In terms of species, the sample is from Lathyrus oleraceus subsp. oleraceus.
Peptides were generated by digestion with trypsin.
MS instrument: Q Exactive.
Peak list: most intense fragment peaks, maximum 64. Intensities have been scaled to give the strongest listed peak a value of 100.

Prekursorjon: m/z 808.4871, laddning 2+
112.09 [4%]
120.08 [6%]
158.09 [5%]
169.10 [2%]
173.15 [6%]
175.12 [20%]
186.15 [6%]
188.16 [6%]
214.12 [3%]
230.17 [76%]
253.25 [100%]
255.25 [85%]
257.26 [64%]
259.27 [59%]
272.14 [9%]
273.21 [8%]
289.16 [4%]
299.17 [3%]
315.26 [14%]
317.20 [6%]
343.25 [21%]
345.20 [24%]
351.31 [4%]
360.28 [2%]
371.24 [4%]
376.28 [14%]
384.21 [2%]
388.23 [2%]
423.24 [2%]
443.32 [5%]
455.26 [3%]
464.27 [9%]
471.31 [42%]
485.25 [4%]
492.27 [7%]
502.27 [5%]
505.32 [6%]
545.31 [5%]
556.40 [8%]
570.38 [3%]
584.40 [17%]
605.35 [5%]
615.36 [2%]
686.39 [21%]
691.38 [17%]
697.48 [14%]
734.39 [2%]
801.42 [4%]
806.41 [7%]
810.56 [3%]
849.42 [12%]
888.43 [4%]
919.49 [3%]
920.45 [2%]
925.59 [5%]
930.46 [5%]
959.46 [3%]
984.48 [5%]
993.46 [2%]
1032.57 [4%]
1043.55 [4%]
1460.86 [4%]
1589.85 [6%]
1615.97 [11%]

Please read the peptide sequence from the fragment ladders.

The precursor ion (m/z 808.4871, charge 2+) has a neutral mass of 1614.960 Da.

In the y series, reading runs from the C-terminus and begins at water plus a proton (19.018):
y1 376.28: +357.26 = K(+229.16)
y2 505.32: +129.04 = E
y? 691.38: +186.06 = perhaps W, or A + D, or E + G (order unknown)
y? 806.41: +115.03 = D
y? 919.49: +113.08 = L/I
y? 1032.57: +113.08 = L/I
From the last y ion up to MH+: 583.40 = a gap, left open

For the b series, read from the N-terminus and start from a proton (1.007):
b1 343.25: +342.24 = L/I with the terminal +229.16
b2 471.31: +128.06 = Q
b3 584.40: +113.09 = L/I
b4 697.48: +113.08 = L/I
b5 810.56: +113.08 = L/I
b6 925.59: +115.03 = D

That gives [+229.1629]-LQLLLD[186.06]EK[+229.1629]; these steps do not settle the rest. I and L are not distinguished.

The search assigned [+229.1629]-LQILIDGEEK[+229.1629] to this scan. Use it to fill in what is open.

GE weighs 186.064, for the gap of 186.06.
The whole peptide comes to 1614.960 Da, against 1614.960 measured.

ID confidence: 99%
Assignments: {"230.17": "tag ion", "315.26": "a1", "343.25": "b1", "376.28": "y1", "443.32": "a2", "471.31": "b2", "505.32": "y2", "556.40": "a3", "584.40": "b3", "691.38": "y4", "697.48": "b4", "806.41": "y5", "810.56": "b5", "919.49": "y6", "925.59": "b6", "1032.57": "y7", "1615.97": "precursor"}